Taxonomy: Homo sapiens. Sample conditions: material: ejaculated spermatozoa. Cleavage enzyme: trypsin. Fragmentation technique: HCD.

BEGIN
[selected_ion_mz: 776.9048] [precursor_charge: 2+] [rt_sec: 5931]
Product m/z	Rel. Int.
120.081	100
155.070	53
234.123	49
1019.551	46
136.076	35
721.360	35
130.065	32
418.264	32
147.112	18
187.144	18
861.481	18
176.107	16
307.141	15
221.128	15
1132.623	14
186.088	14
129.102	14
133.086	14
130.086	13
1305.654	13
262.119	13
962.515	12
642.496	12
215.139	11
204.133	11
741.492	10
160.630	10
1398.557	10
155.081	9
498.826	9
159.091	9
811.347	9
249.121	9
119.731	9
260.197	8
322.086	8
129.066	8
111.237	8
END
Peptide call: FTN(deam)GLGTC(cam)GLLSALK
P(correct): 99%
Not ruled out: -
Molecular formula: C68H113N17O22S | Calculated mass: 1551.7967 Da | Backbone bonds with an ion: 8 of 14 | Species: Homo sapiens | Neutral mass: 1551.795 Da | Order not shown by the fragments: F1-T2, N3-G4, C8-L11, S12-A13
Annotation:
- y(1), 147.112
- y(2), 260.197
- y(4), 418.264
- y(8), 861.481
- y(9), 962.515
- y(10), 1019.551
- y(11), 1132.623
- b(2), 249.121
- y(1)-H2O, 129.102
- y(1)-NH3, 130.086
- a(2), 221.128
- immonium F, 120.081